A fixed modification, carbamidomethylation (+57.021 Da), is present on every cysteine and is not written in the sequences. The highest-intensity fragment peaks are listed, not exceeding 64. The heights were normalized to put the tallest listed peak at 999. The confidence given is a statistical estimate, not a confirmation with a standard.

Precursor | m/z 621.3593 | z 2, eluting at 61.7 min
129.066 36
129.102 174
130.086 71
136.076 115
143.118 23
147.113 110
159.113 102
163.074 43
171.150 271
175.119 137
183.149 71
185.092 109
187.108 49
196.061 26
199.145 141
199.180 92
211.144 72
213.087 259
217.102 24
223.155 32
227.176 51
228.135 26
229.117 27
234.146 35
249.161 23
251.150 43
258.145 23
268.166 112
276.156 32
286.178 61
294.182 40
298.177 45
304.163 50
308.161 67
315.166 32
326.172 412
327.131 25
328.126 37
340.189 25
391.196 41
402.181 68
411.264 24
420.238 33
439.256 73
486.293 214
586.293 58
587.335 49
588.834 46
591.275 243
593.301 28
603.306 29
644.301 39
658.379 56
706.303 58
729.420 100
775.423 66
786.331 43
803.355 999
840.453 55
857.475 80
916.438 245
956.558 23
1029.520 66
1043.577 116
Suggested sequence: VVSVQAATPLEK
How sure: 99%
Elemental formula: C55H96N14O18 | Calculated mass: 1240.7027 Da | Precursor mass error: +1.1 ppm | Explained intensity: 29% | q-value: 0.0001 | Protein: Vitellogenin domain-containing protein (101743290, A0A8R2M810) | Order not fixed by the main ion series: A7-T8, P9-L10
Fragment annotation: a2 171.15, y4 486.29, y1-H2O 129.10, b2 199.15, y10 1043.58, b3-H2O 268.17, y1 147.11, y7 729.42, y8 857.48, y1-NH3 130.09, b3 286.18, y6 658.38, y8-NH3 840.45, y8-H2O 2+ 420.24, y2 276.16, int. SVQ 315.17, int. PLE 340.19, y2-H2O 258.15
Apparently also in the isolation window: DPILPDAESER, charge 2, m/z 621.30; its peaks: y1 175.12, b2 213.09, y2 304.16, b3 326.17, y3 391.20, b4 439.26, y5 591.28, y6 706.30, y7 803.36, y8 916.44, y9 1029.52

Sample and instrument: organism=Bombyx mori. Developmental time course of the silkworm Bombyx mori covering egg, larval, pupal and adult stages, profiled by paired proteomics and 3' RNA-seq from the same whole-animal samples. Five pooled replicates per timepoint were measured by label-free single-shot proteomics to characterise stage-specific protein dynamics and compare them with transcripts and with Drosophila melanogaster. Sample details: material: whole animal; time: egg, freshly laid (white); stage: egg. For digestion, trypsin was used. Instrument and fragmentation method: Orbitrap Exploris 480, HCD.